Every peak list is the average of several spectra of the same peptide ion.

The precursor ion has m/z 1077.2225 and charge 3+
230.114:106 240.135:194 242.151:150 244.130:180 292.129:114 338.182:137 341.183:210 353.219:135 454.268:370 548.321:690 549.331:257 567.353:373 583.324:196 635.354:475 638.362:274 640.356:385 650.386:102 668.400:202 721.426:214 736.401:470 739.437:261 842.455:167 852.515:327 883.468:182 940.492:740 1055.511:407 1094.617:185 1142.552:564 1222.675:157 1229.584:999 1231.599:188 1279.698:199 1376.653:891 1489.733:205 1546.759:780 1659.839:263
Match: TPAALITALNQQGYQLGLFSSDGFTSPLYR
Est. probability: 0.99
Modifications: none
Elemental formula: C147H225N37O45
Calculated mass: 3228.6455 Da
Intensity explained: 87%
Protein's organism: Escherichia coli
Peaks accounted for: 338.18 is y2, 548.32 is y4, 635.35 is y5, 736.40 is y6, 883.47 is y7, 940.49 is y8, 1055.51 is y9, 1142.55 is y10, 1229.58 is y11, 1376.65 is y12, 1489.73 is y13, 1546.76 is y14, 1659.84 is y15, 341.18 is b4, 454.27 is b5, 567.35 is b6, 668.40 is b7, 739.44 is b8, 852.52 is b9, 1094.62 is b11, 1222.68 is b12, 1279.70 is b13, 650.39 is b7-H2O, 721.43 is b8-H2O, 242.15 is a3, 240.14 is int PAA, 292.13 is int YQ, 353.22 is int PAAL, 549.33 is y4 isotope

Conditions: The biological material was derived from Escherichia coli. Fragmentation technique: HCD.